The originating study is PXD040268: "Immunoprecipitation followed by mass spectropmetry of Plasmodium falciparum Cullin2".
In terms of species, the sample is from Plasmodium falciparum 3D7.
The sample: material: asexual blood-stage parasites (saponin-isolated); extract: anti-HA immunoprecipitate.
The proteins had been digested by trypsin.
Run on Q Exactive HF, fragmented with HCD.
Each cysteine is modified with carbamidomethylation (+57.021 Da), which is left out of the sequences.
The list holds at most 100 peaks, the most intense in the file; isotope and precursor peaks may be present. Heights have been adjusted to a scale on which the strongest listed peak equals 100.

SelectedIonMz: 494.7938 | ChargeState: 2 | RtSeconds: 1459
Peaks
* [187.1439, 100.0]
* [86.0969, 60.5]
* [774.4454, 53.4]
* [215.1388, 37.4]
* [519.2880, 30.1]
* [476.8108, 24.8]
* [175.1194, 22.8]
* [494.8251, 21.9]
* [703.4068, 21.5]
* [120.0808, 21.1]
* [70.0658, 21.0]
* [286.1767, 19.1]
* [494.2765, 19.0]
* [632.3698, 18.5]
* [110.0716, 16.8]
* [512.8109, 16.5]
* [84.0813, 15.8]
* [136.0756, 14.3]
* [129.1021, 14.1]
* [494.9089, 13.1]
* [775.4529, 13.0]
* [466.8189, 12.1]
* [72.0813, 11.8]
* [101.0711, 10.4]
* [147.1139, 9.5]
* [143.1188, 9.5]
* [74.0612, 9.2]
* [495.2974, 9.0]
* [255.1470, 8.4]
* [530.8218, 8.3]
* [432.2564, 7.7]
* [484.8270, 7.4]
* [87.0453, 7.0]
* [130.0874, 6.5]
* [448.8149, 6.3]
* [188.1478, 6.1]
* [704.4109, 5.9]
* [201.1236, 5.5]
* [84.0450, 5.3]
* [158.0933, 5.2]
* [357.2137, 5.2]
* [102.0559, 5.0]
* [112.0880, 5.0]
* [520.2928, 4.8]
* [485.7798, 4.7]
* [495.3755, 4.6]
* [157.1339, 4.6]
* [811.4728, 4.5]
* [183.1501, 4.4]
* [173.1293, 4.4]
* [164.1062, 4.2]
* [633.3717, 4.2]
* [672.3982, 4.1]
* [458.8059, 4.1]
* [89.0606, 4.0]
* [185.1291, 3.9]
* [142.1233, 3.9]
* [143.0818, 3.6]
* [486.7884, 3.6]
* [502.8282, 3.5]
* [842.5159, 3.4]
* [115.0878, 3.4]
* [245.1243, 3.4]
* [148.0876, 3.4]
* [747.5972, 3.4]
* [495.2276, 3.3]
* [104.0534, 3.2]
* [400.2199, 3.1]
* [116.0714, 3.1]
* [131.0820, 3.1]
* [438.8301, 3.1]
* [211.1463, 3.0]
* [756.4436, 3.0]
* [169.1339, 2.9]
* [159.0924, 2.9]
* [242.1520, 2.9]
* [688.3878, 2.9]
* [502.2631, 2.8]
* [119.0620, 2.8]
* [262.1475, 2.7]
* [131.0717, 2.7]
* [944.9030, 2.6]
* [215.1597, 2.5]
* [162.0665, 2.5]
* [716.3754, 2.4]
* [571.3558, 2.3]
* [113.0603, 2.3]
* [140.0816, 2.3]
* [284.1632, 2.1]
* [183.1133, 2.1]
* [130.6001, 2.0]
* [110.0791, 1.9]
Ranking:
1. TLAAISGLSR (confidence 99%)
Modified residues: none; Chemical formula: C42H77N13O14; Theoretical neutral mass: 987.5713 Da; Precursor mass error: +1.8 ppm; Matched intensity: 53%; Bonds covered: 7 of 9; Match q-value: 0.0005; Measured neutral mass: 987.573 Da; Order not fixed by the main ion series: T1-L2, G7-L8
Peak assignments: [(175.12, "y1"), (262.15, "y2"), (432.26, "y4"), (519.29, "y5"), (632.37, "y6"), (703.41, "y7"), (774.45, "y8"), (215.14, "b2"), (286.18, "b3"), (357.21, "b4"), (158.09, "y1-NH3"), (245.12, "y2-NH3"), (502.26, "y5-NH3"), (756.44, "y8-H2O"), (74.06, "a1"), (187.14, "a2"), (485.78, "prec-H2O(2+)"), (115.09, "int AA-CO"), (143.08, "int AA"), (157.13, "int LA-CO"), (173.13, "int IS-CO"), (183.11, "int IS-H2O"), (185.13, "int LA"), (201.12, "int IS"), (86.10, "imm(L/I)"), (112.09, "imm(R-NH3)"), (188.15, "a2+i"), (520.29, "y5+i"), (633.37, "y6+i"), (704.41, "y7+i"), (775.45, "y8+i")]